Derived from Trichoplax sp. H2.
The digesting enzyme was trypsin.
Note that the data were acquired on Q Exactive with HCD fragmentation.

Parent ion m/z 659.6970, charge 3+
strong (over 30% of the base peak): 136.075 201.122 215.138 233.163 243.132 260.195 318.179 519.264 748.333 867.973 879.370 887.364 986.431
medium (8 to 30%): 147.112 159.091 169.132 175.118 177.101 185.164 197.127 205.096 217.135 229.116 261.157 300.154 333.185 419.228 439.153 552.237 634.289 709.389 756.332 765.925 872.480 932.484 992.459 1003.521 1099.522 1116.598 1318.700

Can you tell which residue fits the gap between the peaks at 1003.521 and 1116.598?
Gap of 113.077 observed, consistent with residue mass 113.084 for leucine or isoleucine (L/I).

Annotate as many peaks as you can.
ion	m/z
y1	147.112
y2	260.195
y7	872.480
y8	1003.521
y9	1116.598
y11	1318.700
y12 2+	709.389
y13 2+	765.925
y15 2+	867.973
y16 2+	932.484
b2	243.132
b3	300.154
a2	215.138
internal-GFL	318.179

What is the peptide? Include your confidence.
IEGFLVTTLMTRPEELK
Confidence in the match: high
Further peaks fit a co-eluting peptide: ADDHIFGMVLMNDWSAR, charge 3, m/z 659.97; its peaks: y1 175.118, y3 333.185, b4 439.153, y4 519.264, b5 552.237, y5 634.289, y6 748.333, b7 756.332, y7 879.370, b8 887.364, b9 986.431, y8 992.459, b10 1099.522